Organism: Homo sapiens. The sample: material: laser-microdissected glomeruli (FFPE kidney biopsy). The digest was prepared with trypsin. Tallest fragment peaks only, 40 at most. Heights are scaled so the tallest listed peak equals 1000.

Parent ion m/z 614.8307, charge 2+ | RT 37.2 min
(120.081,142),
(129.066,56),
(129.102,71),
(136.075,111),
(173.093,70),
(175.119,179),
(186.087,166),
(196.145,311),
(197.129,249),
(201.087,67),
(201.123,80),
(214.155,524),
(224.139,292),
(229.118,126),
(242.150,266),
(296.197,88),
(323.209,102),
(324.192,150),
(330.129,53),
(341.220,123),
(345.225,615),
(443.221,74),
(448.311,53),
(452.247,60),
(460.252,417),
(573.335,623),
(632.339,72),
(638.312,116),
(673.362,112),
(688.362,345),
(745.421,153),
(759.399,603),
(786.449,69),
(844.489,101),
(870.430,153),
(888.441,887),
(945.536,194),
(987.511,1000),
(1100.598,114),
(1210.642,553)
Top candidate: AEELIQEIQR
Confidence: very likely
PTMs: none | Elemental formula: C52H89N15O19 | Calculated monoisotopic mass: 1227.6459 Da | Precursor mass error: +0.8 ppm | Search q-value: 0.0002 | From protein: Rab GTPase-binding effector protein 2 (RABEP2, Q9H5N1) | Protein positions: 173-182 | Taxon: Homo sapiens | Observed mass: 1227.647 Da
Identified fragments: 173.093 (a2), 175.119 (y1), 201.087 (b2), 330.129 (b3), 673.362 (y5), 786.449 (y6)